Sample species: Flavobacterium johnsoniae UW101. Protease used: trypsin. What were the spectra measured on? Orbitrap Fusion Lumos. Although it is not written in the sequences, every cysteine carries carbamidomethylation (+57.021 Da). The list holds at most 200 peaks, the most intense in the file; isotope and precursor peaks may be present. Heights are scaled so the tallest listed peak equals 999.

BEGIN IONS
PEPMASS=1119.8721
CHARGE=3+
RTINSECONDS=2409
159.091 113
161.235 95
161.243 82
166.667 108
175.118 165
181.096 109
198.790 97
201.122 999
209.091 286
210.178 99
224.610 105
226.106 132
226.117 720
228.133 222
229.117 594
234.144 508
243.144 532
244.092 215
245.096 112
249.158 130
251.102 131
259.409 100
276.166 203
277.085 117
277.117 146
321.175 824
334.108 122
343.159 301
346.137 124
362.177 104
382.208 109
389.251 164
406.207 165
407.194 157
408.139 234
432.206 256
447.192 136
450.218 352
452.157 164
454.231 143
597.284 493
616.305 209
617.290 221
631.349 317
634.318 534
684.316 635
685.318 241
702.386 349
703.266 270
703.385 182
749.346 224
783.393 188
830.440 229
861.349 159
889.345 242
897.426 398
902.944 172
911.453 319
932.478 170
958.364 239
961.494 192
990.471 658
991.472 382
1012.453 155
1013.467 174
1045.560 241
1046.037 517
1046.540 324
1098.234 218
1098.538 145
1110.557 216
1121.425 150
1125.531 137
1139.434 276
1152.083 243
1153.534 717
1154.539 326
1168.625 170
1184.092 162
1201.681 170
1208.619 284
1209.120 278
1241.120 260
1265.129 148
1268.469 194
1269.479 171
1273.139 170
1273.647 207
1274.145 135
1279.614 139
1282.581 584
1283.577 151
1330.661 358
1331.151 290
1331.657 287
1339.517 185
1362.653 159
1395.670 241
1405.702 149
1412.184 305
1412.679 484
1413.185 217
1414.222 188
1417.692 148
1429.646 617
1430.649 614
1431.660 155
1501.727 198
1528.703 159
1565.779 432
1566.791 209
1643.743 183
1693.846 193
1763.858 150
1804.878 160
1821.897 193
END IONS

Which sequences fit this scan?
1. DLNKYDELM(ox)EGLVQQGINRIDNVSFESSK 99%

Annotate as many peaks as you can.
201.122 a2, 321.175 y3, 684.316 y6, 229.117 b2, 634.318 b5, 243.144 internal NK, 1046.037 y19^2+, 234.144 y2, 597.284 y5, 1565.779 y14, 897.426 y8, 1330.661 y24-64^2+, 450.218 y4, 1046.540 y19^2+ 13C, 911.453 y16^2+, 343.159 b3, 432.206 y4-18, 685.318 y6 13C, 1395.670 y12, 408.139 internal YDE, 749.346 b6, 228.133 internal LN, 617.290 b5-17, 1110.557 y20^2+, 616.305 b5-18, 1566.791 y14 13C, 1821.897 y16, 1693.846 y15, 783.393 y7, 902.944 y16-17^2+, 406.207 internal NKY, 1804.878 y16-17, 861.349 b7-17, 1362.653 y24^2+, 1012.453 y9, 277.117 internal FE, 1098.538 precursor-64^3+, 454.231 b4-17, 1279.614 b22-17^2+, 1125.531 y10, 334.108 internal M(ox)EG, 277.085 internal M(ox)E

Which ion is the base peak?
The signal at m/z 201.122 corresponds to a2, namely the first 2 residues (DL), charge 1+, minus CO.

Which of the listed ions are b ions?
b2, b3, b5 and b6.

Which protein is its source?
DUF541 domain-containing protein (Fjoh_4501, A5FBC4), residues 115 to 143.

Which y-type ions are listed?
y2, y3, y4, y5, y6, y7, y8, y9, y10, y12, y14, y15, y16, y19, y20 and y24.